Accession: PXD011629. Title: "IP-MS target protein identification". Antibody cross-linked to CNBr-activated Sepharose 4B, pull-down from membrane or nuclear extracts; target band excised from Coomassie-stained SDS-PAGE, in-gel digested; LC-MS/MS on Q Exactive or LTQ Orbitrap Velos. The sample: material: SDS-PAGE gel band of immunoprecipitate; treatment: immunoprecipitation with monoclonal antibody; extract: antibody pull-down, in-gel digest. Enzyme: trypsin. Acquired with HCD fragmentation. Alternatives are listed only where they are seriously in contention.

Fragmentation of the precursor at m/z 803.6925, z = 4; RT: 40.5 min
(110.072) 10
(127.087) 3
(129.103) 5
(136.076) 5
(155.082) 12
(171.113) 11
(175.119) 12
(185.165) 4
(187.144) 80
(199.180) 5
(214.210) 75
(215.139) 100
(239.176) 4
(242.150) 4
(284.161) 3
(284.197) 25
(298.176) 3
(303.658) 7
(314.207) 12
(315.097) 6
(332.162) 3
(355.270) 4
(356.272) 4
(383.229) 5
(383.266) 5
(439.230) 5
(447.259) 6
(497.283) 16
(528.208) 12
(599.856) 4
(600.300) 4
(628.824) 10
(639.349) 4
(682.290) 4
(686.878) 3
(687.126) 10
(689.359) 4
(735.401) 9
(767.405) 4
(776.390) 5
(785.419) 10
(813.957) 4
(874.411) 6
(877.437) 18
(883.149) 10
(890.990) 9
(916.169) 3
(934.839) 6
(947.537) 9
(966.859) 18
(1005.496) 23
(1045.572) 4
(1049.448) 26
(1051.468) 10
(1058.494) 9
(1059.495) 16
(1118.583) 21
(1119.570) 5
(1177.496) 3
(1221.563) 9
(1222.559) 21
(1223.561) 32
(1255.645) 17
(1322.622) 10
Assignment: TLVPGPPGSSRPVKGQVVTVHLQTSLENGTR
Reliability: strong, 90%
Modified residues: none | Formula: C139H235N43O44 | Mass error: -2.0 ppm | Share of listed intensity explained: 43% | Bond coverage: 10 of 30 | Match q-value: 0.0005 | Protein match: Peptidyl-prolyl cis-trans isomerase FKBP8 (FKBP8, Q14318) | Protein positions: 106-136 | Taxon: Homo sapiens | Precursor neutral mass: 3210.741 Da
Fragment assignments:
y1+ 175.119
y6+ 689.359
y7+ 776.390
y8+ 877.437
y9+ 1005.496
y10+ 1118.583
y11+ 1255.645
y25+++ 883.149
y28+++ 966.859
b2+ 215.139
b3+ 314.207
a2+ 187.144
internal PG-CO 127.087
internal PG 155.082
internal LQ 242.150
immonium H 110.072